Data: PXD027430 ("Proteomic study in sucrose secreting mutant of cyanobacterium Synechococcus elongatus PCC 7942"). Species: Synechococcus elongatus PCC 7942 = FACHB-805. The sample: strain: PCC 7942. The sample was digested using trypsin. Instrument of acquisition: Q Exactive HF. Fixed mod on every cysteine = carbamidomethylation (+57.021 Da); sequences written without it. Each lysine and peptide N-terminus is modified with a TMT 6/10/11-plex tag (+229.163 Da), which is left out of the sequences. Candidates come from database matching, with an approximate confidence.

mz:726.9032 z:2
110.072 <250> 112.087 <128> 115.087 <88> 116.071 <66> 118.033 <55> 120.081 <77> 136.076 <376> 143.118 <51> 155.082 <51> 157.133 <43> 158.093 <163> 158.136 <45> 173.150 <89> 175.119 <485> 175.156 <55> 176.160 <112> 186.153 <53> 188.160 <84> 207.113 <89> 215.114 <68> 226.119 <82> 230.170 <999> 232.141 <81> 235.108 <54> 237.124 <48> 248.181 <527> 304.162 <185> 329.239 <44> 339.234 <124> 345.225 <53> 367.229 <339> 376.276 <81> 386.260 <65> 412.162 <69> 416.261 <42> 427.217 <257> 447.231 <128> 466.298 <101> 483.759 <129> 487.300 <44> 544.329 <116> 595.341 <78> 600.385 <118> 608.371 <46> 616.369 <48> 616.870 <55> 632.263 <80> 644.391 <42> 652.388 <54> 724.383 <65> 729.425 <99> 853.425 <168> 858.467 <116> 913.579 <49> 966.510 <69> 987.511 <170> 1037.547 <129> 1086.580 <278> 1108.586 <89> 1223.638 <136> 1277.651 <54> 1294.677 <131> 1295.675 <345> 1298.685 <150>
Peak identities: 230.170 tag ion, 175.119 y1, 367.229 b1, 1086.580 y10, 427.217 b5 2+, 110.072 immonium H, 987.511 y9, 853.425 b5, 158.093 y1-NH3, 483.759 b6 2+, 1037.547 b7, 112.087 immonium R-NH3, 339.234 a1, 600.385 y6, 858.467 y8, 466.298 b2, 729.425 y7, 1108.586 b8, 232.141 y2, 595.341 b3, 966.510 b6, 215.114 y2-NH3, 724.383 b4, 345.225 y3, 487.300 y5, 416.261 y4
Best candidate: HVEEELAAIGR
Probability: 0.99
Not ruled out: none
Mods: only the fixed ones | Chemical formula: C60[13C]4H106N17[15N]O20 | Monoisotopic mass: 1451.7935 Da | Share of listed intensity explained: 54% | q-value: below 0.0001 | Precursor neutral mass: 1451.792 Da | Order taken from the database: none